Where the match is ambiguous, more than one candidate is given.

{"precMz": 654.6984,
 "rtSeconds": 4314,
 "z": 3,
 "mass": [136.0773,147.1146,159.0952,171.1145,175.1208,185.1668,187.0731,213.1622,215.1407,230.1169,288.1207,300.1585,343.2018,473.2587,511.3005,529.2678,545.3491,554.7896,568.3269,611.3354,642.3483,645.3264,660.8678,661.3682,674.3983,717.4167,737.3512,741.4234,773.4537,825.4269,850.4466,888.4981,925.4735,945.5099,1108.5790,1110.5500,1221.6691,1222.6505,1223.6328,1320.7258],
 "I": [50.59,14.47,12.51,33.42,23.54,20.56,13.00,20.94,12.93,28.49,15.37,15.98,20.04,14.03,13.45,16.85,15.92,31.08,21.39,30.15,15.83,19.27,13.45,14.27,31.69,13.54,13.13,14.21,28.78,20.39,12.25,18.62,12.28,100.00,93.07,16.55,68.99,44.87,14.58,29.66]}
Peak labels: {"945.5099": "y8+", "1108.5790": "y9+", "1221.6691": "y10+", "136.0773": "imm. Y", "171.1145": "b2+", "674.3983": "y5+", "554.7896": "y9++", "611.3354": "y10++", "1320.7258": "y11+", "773.4537": "y6+", "230.1169": "int. TQ", "175.1208": "y1+", "213.1622": "int. LV", "185.1668": "int. LV-CO", "343.2018": "int. TQL", "888.4981": "y7+", "529.2678": "b5+", "300.1585": "b3+", "545.3491": "y4+", "642.3483": "b6+", "288.1207": "int. GET", "661.3682": "y11++ 13C", "741.4234": "b7+", "473.2587": "y8++", "717.4167": "y12++", "660.8678": "y11++", "187.0731": "int. GE"}
Likeliest peptide: LGETQLVLYGDVEELKR, 99%
Precursor mass error: +13.4 ppm | Backbone bonds with an ion: 12 of 16 | From protein: Cytoskeleton-associated protein 4 (CKAP4, Q07065) | Organism: Homo sapiens | Observed mass: 1961.073 Da | Order not fixed by the main ion series: L1-G2, T4-Q5, E14-K16

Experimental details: Species sampled: Homo sapiens. The digestion used trypsin. Instrument and fragmentation method: Q Exactive, HCD.